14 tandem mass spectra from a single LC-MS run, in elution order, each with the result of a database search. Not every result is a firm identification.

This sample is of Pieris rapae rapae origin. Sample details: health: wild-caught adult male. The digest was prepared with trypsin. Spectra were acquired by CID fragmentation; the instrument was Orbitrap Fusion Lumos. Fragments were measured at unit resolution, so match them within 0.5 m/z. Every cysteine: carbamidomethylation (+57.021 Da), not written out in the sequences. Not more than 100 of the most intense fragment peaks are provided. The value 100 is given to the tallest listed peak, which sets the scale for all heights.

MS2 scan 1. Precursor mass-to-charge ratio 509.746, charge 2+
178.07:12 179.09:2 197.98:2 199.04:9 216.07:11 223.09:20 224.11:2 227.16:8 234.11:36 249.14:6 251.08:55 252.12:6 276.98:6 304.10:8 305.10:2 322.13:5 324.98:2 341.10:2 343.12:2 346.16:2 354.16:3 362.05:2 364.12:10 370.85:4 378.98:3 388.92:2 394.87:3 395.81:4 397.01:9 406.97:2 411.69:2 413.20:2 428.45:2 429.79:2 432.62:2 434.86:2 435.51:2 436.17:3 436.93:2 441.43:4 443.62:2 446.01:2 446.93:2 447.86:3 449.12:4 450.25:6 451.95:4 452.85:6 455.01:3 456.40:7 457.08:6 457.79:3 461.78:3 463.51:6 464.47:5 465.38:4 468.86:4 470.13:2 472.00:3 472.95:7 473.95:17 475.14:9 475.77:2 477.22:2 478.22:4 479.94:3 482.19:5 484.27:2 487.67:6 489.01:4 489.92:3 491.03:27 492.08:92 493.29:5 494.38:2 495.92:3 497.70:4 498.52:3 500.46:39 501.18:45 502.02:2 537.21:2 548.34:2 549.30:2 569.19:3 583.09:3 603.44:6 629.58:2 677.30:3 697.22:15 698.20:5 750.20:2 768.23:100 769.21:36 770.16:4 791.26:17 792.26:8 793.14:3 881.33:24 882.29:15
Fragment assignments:
mz,ion
482.19,y3
583.09,y4
697.22,y5
768.23,y6
881.33,y7
251.08,b2
322.13,b3
436.17,b4
537.21,b5
304.10,b3-H2O
223.09,a2
500.46,precursor-H2O++
698.20,y5 iso1
769.21,y6 iso1
882.29,y7 iso1
Peptide call: HLANTFCR (confidence 98%)

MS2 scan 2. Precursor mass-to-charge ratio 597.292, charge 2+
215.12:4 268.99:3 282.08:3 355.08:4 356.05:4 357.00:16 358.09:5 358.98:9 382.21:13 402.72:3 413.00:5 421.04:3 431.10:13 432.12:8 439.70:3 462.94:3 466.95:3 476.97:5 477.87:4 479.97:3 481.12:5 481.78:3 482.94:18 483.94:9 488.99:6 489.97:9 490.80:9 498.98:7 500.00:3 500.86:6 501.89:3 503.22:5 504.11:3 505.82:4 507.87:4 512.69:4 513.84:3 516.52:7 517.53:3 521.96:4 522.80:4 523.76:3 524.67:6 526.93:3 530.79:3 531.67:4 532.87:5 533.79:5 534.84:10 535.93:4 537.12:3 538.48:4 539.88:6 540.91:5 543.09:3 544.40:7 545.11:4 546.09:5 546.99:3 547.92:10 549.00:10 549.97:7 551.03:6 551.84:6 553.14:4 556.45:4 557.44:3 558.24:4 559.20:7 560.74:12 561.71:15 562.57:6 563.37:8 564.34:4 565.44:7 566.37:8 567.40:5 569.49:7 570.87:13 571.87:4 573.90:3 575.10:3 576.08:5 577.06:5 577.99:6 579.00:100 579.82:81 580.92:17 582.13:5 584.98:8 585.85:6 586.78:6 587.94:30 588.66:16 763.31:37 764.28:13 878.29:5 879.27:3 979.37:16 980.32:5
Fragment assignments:
mz,ion
763.31,y6
382.21,y6++
878.29,y7
979.37,y8
215.12,b2
431.10,b4
764.28,y6 iso1
879.27,y7 iso1
980.32,y8 iso1
Peptide call: LTTDPAYQER (confidence 95%)
Protein match: Pyruvate kinase (PMACD_LOCUS4197, A0A821PVZ9)

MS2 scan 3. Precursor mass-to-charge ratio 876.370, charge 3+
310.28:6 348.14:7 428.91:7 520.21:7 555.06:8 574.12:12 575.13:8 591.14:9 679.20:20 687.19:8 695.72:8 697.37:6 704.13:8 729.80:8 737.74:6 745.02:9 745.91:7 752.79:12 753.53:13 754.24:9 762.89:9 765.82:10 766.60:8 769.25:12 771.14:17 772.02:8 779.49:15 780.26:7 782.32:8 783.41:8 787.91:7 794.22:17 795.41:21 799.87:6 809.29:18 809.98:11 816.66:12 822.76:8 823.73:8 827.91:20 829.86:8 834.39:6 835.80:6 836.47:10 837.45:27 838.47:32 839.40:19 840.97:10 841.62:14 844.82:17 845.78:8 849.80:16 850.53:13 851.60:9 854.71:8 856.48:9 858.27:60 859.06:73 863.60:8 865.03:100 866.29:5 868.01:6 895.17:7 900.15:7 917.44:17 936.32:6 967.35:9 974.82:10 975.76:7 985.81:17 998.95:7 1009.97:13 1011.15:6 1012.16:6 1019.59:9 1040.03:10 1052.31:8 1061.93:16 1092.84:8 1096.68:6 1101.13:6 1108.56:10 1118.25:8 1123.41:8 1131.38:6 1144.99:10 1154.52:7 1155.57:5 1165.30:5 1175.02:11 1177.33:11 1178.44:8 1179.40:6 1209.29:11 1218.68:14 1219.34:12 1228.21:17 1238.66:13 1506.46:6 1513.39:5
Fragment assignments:
mz,ion
679.20,y6
794.22,y7
895.17,y8
1123.41,y10
1238.66,y11
866.29,y14++
838.47,y23+++
809.29,b9
695.72,b13++
752.79,b14++
809.98,b15++
917.44,b17++
974.82,b18++
1177.33,b22++
858.27,b16-H2O++ or b16-NH3++
Peptide call: NGAGLHTASSCFWDNNTDGSCTVR (confidence 90%)
Protein match: Dynein light chain (PIBRA_LOCUS4683, A0A9P0XAC2)

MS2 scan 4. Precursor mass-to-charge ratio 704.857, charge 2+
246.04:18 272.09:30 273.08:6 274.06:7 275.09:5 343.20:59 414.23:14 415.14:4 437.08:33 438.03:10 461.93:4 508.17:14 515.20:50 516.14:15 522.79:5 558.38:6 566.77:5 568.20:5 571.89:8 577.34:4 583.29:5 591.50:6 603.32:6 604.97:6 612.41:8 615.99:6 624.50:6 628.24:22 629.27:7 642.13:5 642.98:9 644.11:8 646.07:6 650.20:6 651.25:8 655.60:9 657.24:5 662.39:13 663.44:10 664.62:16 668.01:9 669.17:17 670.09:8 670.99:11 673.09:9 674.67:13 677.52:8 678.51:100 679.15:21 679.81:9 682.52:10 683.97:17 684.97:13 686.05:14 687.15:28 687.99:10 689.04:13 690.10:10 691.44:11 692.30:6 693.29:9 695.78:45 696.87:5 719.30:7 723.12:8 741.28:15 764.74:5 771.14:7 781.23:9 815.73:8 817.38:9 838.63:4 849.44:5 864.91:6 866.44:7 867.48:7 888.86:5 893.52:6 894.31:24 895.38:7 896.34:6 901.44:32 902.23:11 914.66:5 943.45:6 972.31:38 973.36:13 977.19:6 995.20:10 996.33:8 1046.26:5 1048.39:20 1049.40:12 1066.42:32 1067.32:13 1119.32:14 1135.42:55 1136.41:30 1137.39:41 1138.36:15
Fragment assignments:
mz,ion
272.09,y2
343.20,y3
414.23,y4
515.20,y5
628.24,y6
741.28,y7
901.44,y8
972.31,y9
1135.42,y10
568.20,y10++
274.06,b2
437.08,b3
508.17,b4
668.01,b5
781.23,b6
894.31,b7
1066.42,b9
1137.39,b10
650.20,b5-H2O
1048.39,b9-H2O
246.04,a2
695.78,precursor-H2O++
415.14,y4 iso1
438.03,b3 iso1
516.14,y5 iso1
629.27,y6 iso1
895.38,b7 iso1
973.36,y9 iso1
1049.40,b9-H2O iso1
1067.32,b9 iso1
1136.41,y10 iso1
1138.36,b10 iso1
Peptide call: CLYACLLTAAPR (confidence 99%)

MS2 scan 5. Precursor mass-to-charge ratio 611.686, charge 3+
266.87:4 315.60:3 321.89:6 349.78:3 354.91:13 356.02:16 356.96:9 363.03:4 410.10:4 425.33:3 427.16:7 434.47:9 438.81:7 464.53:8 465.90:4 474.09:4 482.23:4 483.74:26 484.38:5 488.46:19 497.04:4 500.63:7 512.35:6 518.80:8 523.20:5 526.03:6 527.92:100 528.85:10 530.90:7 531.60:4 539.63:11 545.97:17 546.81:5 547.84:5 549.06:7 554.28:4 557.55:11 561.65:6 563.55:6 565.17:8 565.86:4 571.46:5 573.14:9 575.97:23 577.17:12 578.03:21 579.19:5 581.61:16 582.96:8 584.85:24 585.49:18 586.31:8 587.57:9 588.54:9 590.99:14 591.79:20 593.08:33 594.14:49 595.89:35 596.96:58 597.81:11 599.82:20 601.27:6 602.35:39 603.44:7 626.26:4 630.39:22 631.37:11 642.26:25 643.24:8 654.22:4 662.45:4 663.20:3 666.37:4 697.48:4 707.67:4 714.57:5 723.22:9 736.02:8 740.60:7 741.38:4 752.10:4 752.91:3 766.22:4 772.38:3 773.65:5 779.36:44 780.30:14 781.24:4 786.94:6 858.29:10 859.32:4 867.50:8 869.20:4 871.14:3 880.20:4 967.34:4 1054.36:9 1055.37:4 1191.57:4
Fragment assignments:
mz,ion
630.39,y6
858.29,y8
527.92,y10++
512.35,b5
666.37,b7
438.81,b9++
488.46,b10++
545.97,b11++
602.35,b12++
518.80,y10-H2O++
779.36,b16++ or b8
631.37,y6 iso1
859.32,y8 iso1
Peptide call: KGVNLPGLPVDLPAVSEK (confidence 90%)

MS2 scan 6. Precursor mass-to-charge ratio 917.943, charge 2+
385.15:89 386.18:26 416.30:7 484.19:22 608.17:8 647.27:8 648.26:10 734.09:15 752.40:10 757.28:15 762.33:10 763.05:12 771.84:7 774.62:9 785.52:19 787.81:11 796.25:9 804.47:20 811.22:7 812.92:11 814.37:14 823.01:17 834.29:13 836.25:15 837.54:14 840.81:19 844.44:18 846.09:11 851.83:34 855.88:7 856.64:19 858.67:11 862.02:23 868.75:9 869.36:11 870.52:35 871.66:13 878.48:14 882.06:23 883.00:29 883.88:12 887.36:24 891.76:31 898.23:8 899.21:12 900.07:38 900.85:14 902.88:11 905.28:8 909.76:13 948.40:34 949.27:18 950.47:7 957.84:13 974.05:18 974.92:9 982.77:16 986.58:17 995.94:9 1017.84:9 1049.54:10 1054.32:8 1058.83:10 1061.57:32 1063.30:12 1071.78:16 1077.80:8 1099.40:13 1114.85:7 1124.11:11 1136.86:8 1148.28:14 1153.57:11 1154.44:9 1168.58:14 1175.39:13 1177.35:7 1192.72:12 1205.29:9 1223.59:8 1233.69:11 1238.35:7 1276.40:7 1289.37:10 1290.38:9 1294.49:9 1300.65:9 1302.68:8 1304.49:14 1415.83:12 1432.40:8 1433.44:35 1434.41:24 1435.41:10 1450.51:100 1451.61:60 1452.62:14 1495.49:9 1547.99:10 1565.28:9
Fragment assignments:
mz,ion
385.15,y3
484.19,y4
948.40,y8
1061.57,y9
1175.39,y10
887.36,b8
1450.51,b13
869.36,b8-H2O
757.28,b7-NH3 or y13-H2O++
386.18,y3 iso1
949.27,y8 iso1
1451.61,b13 iso1
Peptide call: TSDEINNISDDFVPLR (confidence 99%)

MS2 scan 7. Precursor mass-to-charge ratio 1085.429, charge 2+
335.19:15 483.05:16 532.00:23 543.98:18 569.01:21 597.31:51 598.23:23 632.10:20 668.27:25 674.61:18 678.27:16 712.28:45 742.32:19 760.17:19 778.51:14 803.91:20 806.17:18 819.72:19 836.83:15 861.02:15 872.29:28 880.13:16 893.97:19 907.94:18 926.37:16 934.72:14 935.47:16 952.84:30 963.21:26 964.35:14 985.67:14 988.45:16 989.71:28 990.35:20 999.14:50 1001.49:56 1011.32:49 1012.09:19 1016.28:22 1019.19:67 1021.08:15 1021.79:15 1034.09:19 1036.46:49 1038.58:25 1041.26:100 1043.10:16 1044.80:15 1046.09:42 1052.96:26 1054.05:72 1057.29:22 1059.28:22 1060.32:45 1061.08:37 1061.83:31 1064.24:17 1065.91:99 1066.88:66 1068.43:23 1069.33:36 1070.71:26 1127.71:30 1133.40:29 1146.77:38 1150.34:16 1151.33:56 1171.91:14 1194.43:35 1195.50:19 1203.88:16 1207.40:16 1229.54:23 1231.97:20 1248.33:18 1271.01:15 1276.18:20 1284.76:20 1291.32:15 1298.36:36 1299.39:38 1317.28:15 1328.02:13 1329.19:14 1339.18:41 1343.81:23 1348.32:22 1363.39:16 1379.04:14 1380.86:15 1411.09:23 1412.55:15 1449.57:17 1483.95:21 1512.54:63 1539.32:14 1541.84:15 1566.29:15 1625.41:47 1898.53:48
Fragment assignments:
mz,ion
597.31,y5
712.28,y6
872.29,y7
1019.19,y8
1539.32,y12
819.72,y13++
999.14,y16++
532.00,b4
760.17,b6
1151.33,b9
1298.36,b10
1898.53,b15
483.05,y4-NH3
742.32,b6-H2O
1133.40,b9-H2O
598.23,y5 iso1
Peptide call: (ac)-MQDDVEFDEFCDPNNPR (confidence 99%)
Protein match: L-serine deaminase (PMACD_LOCUS8534, A0A821T098)

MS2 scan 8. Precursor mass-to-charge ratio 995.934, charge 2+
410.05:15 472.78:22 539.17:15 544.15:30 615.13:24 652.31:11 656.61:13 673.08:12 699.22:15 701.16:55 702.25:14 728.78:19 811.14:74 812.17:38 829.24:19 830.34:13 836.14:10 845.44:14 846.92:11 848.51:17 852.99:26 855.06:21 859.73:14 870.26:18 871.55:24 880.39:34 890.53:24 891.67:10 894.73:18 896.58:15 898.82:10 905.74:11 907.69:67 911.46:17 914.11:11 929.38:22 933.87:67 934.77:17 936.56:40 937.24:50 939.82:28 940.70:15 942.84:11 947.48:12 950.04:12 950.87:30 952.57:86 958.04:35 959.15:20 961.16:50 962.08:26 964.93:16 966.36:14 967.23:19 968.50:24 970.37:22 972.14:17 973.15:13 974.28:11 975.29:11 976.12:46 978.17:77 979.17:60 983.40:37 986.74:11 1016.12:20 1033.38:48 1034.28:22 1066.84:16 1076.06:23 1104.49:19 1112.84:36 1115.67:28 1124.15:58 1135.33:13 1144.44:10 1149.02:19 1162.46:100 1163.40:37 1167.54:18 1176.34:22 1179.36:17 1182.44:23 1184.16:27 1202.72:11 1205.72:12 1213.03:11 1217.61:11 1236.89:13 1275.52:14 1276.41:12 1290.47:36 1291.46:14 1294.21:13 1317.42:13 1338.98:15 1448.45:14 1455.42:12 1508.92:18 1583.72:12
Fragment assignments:
mz,ion
701.16,y5
1033.38,y8
1162.46,y9
1275.52,y10
544.15,b5
615.13,b6
829.24,b8
1290.47,b12
1144.44,y9-H2O
702.25,y5 iso1
1034.28,y8 iso1
1163.40,y9 iso1
1276.41,y10 iso1
1291.46,b12 iso1
Peptide call: (ac)-GDEEAATLEGQFYEFSR (confidence 99%)
Protein match: Uncharacterized protein (PMACD_LOCUS465, A0A821L966)

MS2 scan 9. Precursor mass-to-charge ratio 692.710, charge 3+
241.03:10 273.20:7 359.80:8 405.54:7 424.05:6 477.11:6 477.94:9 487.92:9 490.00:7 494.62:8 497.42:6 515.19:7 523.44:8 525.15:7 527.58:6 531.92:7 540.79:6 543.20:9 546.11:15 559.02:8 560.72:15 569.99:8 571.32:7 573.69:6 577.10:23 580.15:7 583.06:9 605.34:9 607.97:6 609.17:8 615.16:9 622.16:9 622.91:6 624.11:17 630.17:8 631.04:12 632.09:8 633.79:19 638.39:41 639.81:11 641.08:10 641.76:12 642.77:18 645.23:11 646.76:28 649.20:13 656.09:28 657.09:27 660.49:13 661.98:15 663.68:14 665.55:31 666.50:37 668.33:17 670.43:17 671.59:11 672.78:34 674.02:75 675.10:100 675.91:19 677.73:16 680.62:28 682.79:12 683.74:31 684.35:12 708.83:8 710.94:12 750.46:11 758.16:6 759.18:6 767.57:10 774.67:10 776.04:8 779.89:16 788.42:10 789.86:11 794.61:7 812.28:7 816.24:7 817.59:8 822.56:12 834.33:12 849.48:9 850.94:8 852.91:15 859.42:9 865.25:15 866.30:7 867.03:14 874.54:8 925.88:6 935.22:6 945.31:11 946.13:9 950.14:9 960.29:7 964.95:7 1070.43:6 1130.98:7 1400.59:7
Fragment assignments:
mz,ion
577.10,y5
834.33,y8
560.72,y11++
767.57,y15++
859.42,y17++
543.20,b6
571.32,b12++
622.16,b13++
750.46,b16++
273.20,y2-NH3
607.97,y12-H2O++
Peptide call: SVATLAVTTLLATGAESSIDR (confidence 90%)

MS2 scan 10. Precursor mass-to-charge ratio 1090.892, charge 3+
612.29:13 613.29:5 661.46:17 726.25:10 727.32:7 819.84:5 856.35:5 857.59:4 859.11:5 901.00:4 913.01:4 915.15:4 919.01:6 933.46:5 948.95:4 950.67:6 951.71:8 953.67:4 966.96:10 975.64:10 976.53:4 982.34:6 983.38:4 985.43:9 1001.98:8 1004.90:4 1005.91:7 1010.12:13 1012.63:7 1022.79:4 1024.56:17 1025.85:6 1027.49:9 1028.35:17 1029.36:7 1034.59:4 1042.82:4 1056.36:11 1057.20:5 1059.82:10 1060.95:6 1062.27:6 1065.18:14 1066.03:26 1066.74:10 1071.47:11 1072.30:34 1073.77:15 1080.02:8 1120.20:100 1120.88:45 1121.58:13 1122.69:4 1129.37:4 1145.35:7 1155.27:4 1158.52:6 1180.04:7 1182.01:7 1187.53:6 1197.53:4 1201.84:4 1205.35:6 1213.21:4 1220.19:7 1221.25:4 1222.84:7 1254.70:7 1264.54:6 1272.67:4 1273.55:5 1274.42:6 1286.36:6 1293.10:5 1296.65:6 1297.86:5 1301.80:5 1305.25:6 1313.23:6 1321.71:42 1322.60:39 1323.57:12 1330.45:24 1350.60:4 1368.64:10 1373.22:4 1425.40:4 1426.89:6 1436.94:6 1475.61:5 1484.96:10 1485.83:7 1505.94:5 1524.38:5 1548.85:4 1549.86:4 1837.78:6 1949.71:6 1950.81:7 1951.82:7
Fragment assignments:
mz,ion
612.29,y5
726.25,y6
982.34,y8
1321.71,y11
661.46,y11++
1027.49,b10
919.01,b17++
975.64,b18++
1330.45,b24++
1484.96,b27++
1548.85,b28++
966.96,b18-NH3++ or b18-H2O++
1080.02,b20-NH3++ or b20-H2O++
613.29,y5 iso1
983.38,y8 iso1
1322.60,y11 iso1
Peptide call: KLDLDNSGALSIDEFMSLPELQQNPLVQR (confidence 90%)

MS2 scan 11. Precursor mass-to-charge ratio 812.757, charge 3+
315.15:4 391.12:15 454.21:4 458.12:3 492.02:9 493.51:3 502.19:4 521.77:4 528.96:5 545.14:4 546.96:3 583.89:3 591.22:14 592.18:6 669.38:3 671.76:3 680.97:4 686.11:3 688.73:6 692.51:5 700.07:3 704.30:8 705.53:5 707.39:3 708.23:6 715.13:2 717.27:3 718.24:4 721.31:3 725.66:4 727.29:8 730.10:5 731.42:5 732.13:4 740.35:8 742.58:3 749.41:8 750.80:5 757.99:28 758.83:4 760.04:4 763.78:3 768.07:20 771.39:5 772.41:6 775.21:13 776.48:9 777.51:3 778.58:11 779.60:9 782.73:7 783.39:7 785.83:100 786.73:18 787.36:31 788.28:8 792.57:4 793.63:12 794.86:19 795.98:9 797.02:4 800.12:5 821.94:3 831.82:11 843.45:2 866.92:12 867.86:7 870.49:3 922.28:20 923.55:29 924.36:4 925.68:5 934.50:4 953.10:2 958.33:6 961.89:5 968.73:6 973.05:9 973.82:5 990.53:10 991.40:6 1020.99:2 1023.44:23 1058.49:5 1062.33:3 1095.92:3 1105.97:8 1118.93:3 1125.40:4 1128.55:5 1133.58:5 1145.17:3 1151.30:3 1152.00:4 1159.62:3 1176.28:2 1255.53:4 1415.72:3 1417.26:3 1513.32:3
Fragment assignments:
mz,ion
391.12,y3
492.02,y4
591.22,y5
704.30,y6
775.21,y7
922.28,y8
740.35,y13++
1133.58,y21++
502.19,b5
717.27,b7
958.33,b10
757.99,b15++
831.82,b16++
866.92,b17++
923.55,b18++
973.05,b19++
1023.44,b20++
787.36,y14-H2O++
592.18,y5 iso1
Peptide call: AVAFLNTAGLVDDQVFAIVTDEK (confidence 99%)
Protein match: Protein disulfide-isomerase (PMACD_LOCUS13409, A0A821WN52)

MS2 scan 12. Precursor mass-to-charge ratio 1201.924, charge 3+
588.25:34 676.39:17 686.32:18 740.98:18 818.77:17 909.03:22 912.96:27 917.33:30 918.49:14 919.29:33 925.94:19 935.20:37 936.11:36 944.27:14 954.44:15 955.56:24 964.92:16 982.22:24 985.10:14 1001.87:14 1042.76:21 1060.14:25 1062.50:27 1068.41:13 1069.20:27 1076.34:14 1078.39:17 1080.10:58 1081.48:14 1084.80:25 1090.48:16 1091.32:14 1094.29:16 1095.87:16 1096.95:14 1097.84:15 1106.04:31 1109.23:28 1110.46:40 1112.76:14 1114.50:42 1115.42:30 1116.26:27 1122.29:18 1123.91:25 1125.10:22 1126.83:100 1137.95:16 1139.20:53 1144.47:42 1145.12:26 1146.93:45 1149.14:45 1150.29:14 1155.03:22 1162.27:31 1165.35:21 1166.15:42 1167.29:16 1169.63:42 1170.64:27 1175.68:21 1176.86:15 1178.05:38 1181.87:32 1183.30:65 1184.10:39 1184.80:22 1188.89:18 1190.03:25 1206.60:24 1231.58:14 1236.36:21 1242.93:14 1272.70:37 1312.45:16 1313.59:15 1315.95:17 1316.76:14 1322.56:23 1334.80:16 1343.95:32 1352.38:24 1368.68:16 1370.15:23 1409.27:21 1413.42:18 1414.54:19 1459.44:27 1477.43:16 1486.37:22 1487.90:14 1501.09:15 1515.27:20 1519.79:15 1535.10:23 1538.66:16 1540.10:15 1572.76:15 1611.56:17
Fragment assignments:
mz,ion
588.25,y5
954.44,y9
1114.50,y10
1146.93,y22++
1139.20,b21++
1459.44,b27++
1572.76,b29++
1062.50,y20++ or b9-H2O
1312.45,b11 or y25++
1115.42,y10 iso1
Peptide call: YLCDM(ox)PANVMTPAGLAQEALDVLCPLGVQVSVR (confidence 40%) or YLCDMPANVM(ox)TPAGLAQEALDVLCPLGVQVSVR (confidence 20%) or other (confidence 40%)
The peaks do not settle the modification site.

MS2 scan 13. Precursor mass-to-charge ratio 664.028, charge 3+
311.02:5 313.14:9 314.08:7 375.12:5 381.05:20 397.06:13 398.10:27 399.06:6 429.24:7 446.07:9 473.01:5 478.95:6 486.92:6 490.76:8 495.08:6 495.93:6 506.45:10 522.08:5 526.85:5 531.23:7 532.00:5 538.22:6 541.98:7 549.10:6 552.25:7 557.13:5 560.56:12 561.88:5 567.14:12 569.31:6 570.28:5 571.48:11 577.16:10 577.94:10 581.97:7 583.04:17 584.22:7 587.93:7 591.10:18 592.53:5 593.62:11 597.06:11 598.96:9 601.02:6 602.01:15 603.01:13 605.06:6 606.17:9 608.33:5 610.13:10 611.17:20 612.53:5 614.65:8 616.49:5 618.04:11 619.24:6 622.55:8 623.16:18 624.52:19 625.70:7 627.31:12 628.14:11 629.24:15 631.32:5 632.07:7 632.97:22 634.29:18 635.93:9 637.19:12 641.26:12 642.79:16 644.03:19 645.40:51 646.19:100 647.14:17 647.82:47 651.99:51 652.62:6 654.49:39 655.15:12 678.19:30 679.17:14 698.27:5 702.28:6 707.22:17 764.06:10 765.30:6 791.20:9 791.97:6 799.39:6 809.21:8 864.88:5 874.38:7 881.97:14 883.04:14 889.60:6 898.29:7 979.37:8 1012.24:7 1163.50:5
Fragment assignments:
mz,ion
375.12,y3
446.07,y4
577.16,y5
678.19,y6
979.37,y9
799.39,b7
506.45,b9++
429.24,y4-NH3
647.82,b12-H2O++
764.06,b14-H2O++
313.14,a3
679.17,y6 iso1
Peptide call: LINEITDVLSTLTMALDK (confidence 90%)
Protein match: Uncharacterized protein (PMACD_LOCUS11774, A0A821VER1)

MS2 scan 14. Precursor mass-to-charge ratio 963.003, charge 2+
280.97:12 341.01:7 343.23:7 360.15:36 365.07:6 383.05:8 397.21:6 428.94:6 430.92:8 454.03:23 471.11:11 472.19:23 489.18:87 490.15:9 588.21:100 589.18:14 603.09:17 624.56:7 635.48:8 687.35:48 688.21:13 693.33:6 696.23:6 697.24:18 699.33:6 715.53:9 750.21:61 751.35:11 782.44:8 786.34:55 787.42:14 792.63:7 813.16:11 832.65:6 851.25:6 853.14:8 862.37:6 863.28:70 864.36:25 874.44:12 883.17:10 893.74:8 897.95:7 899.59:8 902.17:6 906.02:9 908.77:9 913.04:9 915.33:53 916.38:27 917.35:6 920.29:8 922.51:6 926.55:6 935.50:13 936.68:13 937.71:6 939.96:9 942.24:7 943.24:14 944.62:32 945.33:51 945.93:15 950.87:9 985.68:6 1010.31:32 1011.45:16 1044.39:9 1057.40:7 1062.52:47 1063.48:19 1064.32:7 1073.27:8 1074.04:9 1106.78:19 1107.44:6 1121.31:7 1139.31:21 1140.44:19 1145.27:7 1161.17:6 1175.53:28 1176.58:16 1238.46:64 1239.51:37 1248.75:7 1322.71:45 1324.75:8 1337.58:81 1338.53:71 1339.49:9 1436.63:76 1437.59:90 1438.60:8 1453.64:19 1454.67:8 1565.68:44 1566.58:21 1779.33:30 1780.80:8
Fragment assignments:
mz,ion
360.15,y3
489.18,y4
588.21,y5
687.35,y6
786.34,y7
915.33,y8
1062.52,y9
1175.53,y10
1322.71,y11
1453.64,y12
472.19,b5
603.09,b6
750.21,b7
863.28,b8
1010.31,b9
1139.31,b10
1238.46,b11
1337.58,b12
1436.63,b13
1565.68,b14
343.23,y3-NH3
471.11,y4-H2O
1044.39,y9-H2O
383.05,b4-H2O
454.03,b5-H2O
1121.31,b10-H2O
490.15,y4 iso1
589.18,y5 iso1
688.21,y6 iso1
751.35,b7 iso1
787.42,y7 iso1
864.36,b8 iso1
916.38,y8 iso1
1011.45,b9 iso1
1063.48,y9 iso1
1140.44,b10 iso1
1176.58,y10 iso1
1239.51,b11 iso1
1338.53,b12 iso1
1454.67,y12 iso1
1566.58,b14 iso1
Peptide call: (ac)-AVSTAMFLFEVVVENVK (confidence 99%)